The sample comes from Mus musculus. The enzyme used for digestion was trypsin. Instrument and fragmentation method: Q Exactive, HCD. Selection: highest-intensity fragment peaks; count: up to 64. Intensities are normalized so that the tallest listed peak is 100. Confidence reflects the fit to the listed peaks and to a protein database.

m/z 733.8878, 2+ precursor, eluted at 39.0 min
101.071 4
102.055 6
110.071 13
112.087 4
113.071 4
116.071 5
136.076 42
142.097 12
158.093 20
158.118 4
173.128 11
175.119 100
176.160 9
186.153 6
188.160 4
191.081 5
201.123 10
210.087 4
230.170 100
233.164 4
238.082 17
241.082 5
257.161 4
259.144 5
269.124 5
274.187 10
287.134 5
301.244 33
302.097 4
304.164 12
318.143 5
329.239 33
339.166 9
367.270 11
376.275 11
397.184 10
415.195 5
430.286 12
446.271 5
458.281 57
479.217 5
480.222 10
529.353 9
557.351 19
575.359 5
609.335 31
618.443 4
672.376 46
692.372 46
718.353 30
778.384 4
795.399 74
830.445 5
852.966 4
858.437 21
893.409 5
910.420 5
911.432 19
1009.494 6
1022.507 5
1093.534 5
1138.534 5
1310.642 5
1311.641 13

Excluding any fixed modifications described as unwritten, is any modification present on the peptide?
Yes. Modification list: a TMT 6/10/11-plex tag on the N-terminus and deamidation on N4.

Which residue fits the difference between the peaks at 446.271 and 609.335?
It works out to 163.064, which fits tyrosine (Y) (residue mass 163.063).

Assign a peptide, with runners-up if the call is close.
(tmt)-VEVN(deam)GEYATVR
Conf.: 99%

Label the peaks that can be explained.
intact tag 230.170; y1 175.119; y7 795.399; b2 458.281; b4 672.376; immonium Y 136.076; b1 329.239; a1 301.244; y5 609.335; b6 858.437; y1-NH3 158.093; b3 557.351; a2 430.286; int(TV-CO) 173.128; int(TV) 201.123; y2 274.187; a3 529.353; immonium E 102.055; y9 1009.494; y10 1138.534; y8 910.420; y4 446.271; a6 830.445; y2-NH3 257.161; int(N(deam)GE) 302.097; immonium R-NH3 112.087